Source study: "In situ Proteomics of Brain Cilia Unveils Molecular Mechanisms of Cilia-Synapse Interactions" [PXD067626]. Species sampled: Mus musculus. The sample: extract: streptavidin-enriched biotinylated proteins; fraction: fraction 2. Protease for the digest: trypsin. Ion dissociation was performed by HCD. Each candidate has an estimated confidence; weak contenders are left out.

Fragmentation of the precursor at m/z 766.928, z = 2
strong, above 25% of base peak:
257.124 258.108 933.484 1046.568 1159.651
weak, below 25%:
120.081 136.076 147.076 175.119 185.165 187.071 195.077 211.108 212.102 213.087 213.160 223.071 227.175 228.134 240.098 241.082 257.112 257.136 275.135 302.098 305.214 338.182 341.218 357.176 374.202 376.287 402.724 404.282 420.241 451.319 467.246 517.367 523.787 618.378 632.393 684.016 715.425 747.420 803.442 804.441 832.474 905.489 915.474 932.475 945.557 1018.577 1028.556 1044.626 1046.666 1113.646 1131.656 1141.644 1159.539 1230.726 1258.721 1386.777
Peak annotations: 147.08 is y1, 185.17 is int(LV-CO), 187.07 is int(GE), 213.16 is int(LV), 227.18 is int(LL), 228.13 is int(VQ), 257.12 is y2-H2O, 258.11 is y2-NH3, 275.14 is y2, 302.10 is int(DGE), 305.21 is intact tag, 341.22 is int(LVQ), 357.18 is y3-NH3, 374.20 is y3, 376.29 is a1, 404.28 is b1, 517.37 is b2, 632.39 is b3, 747.42 is b4, 804.44 is b5, 905.49 is a6, 915.47 is b6-H2O, 933.48 is b6, 1018.58 is a7, 1028.56 is b7-H2O, 1046.57 is b7, 1131.66 is a8, 1141.64 is b8-H2O, 1159.65 is b8, 1230.73 is a9, 1258.72 is b9, 1386.78 is b10
Assignment: [+304.2071]-VLDDGELLVQQ
Confidence in the match: 0.99
Lower-ranked matches: none
Elemental formula: C61[13C]7H114N14[15N]2O23; Intensity explained: 83%; Cleavages seen: 10 of 10; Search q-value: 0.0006; Protein match: Vesicle-fusing ATPase (Nsf, P46460); Protein's organism: Mus musculus; Neutral mass: 1531.841 Da